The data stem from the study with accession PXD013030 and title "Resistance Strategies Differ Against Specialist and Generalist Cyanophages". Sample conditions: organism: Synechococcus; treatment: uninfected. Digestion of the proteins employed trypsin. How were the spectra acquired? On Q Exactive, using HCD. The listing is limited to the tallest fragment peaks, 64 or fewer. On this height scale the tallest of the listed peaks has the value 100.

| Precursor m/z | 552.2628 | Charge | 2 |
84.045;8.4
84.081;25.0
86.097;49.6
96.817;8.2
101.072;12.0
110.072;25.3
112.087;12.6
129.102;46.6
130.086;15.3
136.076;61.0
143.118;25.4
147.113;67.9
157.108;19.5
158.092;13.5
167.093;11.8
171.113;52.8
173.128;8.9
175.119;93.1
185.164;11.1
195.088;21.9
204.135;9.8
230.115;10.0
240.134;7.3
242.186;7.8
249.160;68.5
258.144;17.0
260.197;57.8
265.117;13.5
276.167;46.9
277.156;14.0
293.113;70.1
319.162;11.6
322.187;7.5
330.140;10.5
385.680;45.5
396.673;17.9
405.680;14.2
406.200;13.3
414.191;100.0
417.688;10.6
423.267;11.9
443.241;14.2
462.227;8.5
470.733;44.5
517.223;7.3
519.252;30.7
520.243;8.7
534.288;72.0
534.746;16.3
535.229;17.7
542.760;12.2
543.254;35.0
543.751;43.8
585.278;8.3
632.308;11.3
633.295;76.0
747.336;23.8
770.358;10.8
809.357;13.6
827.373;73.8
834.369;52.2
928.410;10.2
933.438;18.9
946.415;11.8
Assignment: YLGHNGGETR
Estimated confidence: confident, 99%
Lower-ranked matches: nothing close
Molecular formula: C46H70N16O16
Mass error: -4.1 ppm
Explained intensity: 53%
Backbone bonds with an ion: 8 of 9
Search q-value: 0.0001
Measured neutral mass: 1102.511 Da
Order taken from the database: G7-E8
Peak assignments: 84.045 (imm(E-H2O)) | 86.097 (imm(L/I)) | 110.072 (imm(H)) | 112.087 (imm(R-NH3)) | 136.076 (imm(Y)) | 157.108 (y1-H2O) | 158.092 (y1-NH3) | 167.093 (int(GH-CO)) | 175.119 (y1) | 195.088 (int(GH)) | 249.160 (a2) | 276.167 (y2) | 277.156 (b2) | 385.680 (y7^2+) | 405.680 (b8-H2O^2+) | 414.191 (y8^2+) | 462.227 (y4) | 470.733 (y9^2+) | 519.252 (y5) | 543.254 (p-H2O^2+) | 543.751 (p-NH3^2+) | 585.278 (b5) | 633.295 (y6) | 770.358 (y7) | 809.357 (y8-H2O) | 827.373 (y8)
Probably mixed in: VAVSDNAQGSR (2+, m/z 552.28): 171.113 (b2) | 632.308 (y6) | 747.336 (y7) | 834.369 (y8) | 933.438 (y9)